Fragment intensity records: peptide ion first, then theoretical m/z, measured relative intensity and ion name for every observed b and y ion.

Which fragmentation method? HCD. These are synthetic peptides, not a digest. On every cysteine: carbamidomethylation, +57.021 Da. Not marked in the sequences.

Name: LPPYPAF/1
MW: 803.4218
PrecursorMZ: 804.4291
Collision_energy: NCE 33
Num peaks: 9
166.086 50 y1
211.144 350 b2
237.123 30 y2
308.197 250 b3
334.176 529 y3
471.260 230 b4
497.239 80 y4
594.292 90 y5
691.345 999 y6

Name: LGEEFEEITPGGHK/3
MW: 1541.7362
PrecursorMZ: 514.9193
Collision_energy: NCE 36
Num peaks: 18
147.113 40 y1
171.113 120 b2
248.137 170 y5^2+
284.172 110 y2
298.661 30 y6^2+
300.155 70 b3
341.193 70 y3
398.215 170 y4
429.198 90 b4
495.267 999 y5
576.266 40 b5
596.315 300 y6
705.309 40 b6
709.399 80 y7
834.352 60 b7
838.442 70 y8
967.484 50 y9
1114.553 20 y10

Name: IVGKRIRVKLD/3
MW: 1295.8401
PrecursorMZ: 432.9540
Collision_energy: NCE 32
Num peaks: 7
134.045 80 y1
213.160 140 b2
247.129 20 y2
525.867 150 b9^2+
542.851 879 y9^2+
582.409 40 b10^2+
592.385 999 y10^2+

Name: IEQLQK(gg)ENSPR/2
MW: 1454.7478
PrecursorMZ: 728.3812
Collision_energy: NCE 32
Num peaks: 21
175.119 60 y1
243.134 320 b2
272.172 350 y2
359.204 210 y3
371.193 629 b3
422.717 30 y6^2+
473.247 320 y4
484.277 90 b4
486.746 50 y7^2+
543.289 90 y8^2+
602.289 519 y5
607.318 80 y9^2+
612.335 60 b5
844.427 799 y6
854.473 50 b6
972.486 999 y7
1085.570 749 y8
1097.559 20 b8
1184.591 20 b9
1213.628 350 y9
1342.671 70 y10

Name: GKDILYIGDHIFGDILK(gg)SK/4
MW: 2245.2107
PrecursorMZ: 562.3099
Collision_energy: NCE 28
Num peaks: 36
147.113 20 y1
186.124 60 b2
234.145 190 y2
295.187 120 y4^2+
301.151 40 b3
345.695 20 b6^2+
351.729 30 y5^2+
402.237 10 b7^2+
414.235 90 b4
476.283 719 y3
519.619 10 y13^3+
527.319 140 b5
556.790 30 b10^2+
589.367 470 y4
613.332 60 b11^2+
636.359 10 y10^2+
686.867 50 b12^2+
690.382 200 b6
693.872 40 y11^2+
702.451 30 y5
715.377 30 b13^2+
722.383 190 y12^2+
730.404 20 y18^3+
772.891 999 b14^2+
778.925 190 y13^2+
803.466 60 b7
817.478 10 y6
829.433 340 b15^2+
860.457 100 y14^2+
874.499 20 y7
885.975 50 b16^2+
916.999 30 y15^2+
1021.568 50 y8
1112.573 10 b10
1134.652 10 y9
1225.658 10 b11

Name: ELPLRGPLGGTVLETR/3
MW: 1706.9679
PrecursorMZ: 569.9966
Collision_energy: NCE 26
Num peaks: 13
243.134 80 b2
259.650 20 y4^2+
276.167 60 y2
309.184 30 y5^2+
405.209 90 y3
518.293 250 y4
617.362 100 y5
628.359 30 y12^2+
684.902 40 y13^2+
718.409 20 y6
733.428 999 y14^2+
775.431 30 y7
832.452 80 y8

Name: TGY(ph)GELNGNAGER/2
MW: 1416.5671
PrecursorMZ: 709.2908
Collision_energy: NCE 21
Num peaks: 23
159.076 30 b2
175.119 180 y1
304.162 50 y2
361.183 300 y3
402.106 490 b3
432.220 290 y4
459.128 130 b4
546.263 120 y5
588.170 549 b5
603.284 779 y6
630.256 380 y11^2+
658.767 260 y12^2+
701.254 869 b6
717.327 999 y7
815.297 400 b7
830.411 649 y8
872.319 60 b8
959.454 140 y9
986.362 110 b9
1016.476 450 y10
1057.399 190 b10
1243.463 120 b12
1259.505 30 y11

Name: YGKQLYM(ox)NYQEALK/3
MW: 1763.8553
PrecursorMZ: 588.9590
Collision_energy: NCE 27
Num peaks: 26
147.113 270 y1
221.092 60 b2
260.197 180 y2
331.234 90 y3
349.187 40 b3
376.203 50 y6^2+
377.200 50 b6^2+
450.718 70 b7^2+
460.277 120 y4
477.246 70 b4
506.742 120 y8^2+
588.335 999 y5
590.330 240 b5
644.816 20 y10^2+
653.300 30 b10^2+
708.845 30 y11^2+
717.822 20 b11^2+
751.398 250 y6
753.393 140 b6
772.893 130 y12^2+
801.403 589 y13^2+
865.441 370 y7
900.428 50 b7
1012.477 210 y8
1014.471 50 b8
1175.540 30 y9

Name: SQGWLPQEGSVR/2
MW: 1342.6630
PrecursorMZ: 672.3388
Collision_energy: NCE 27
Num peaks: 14
175.119 10 y1
216.098 180 b2
273.119 120 b3
386.701 60 y7^2+
418.241 30 y4
443.243 30 y8^2+
459.199 110 b4
547.283 20 y5
572.283 120 b5
675.342 20 y6
772.395 999 y7
885.479 270 y8
1071.558 50 y9
1128.580 240 y10